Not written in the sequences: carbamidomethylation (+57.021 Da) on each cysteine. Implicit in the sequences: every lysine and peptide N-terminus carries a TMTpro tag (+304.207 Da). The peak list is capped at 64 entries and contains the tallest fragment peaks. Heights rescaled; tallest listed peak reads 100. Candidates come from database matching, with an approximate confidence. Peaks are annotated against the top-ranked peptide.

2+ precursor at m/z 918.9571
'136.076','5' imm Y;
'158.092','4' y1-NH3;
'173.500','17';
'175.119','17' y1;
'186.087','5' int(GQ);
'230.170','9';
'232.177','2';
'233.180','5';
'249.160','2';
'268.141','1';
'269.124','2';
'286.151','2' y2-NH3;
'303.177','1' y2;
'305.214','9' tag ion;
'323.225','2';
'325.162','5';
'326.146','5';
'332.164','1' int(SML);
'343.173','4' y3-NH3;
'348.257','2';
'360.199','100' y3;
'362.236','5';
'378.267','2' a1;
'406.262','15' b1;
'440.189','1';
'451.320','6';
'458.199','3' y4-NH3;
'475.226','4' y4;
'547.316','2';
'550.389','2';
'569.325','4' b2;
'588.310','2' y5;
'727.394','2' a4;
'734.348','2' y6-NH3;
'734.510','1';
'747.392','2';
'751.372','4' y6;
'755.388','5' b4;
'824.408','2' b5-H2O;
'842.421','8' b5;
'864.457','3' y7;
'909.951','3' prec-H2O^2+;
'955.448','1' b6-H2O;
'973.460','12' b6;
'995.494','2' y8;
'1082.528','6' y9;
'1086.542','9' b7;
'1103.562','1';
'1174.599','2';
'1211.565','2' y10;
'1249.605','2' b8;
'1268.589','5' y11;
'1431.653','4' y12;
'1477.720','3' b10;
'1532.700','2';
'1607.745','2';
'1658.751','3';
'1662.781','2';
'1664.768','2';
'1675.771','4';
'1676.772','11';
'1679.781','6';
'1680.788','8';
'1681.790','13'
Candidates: {"TYGESMLYLDGQR": "firm"}
Chemical formula: C74[13C]7H126N18[15N]2O26S
Calculated mass: 1835.9048 Da
Error: -2.8 ppm
Backbone bonds with an ion: 12 of 12
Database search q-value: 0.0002
Source protein: Acyl-CoA thioesterase 9 (Acot9, F7ETS0)
Protein positions: 414-426
Organism: Rattus norvegicus
Measured neutral mass: 1835.900 Da

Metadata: The specimen is from Rattus norvegicus. Sample details: material: whole brain. Proteolytic enzyme: trypsin. Instrument: Orbitrap Fusion, HCD.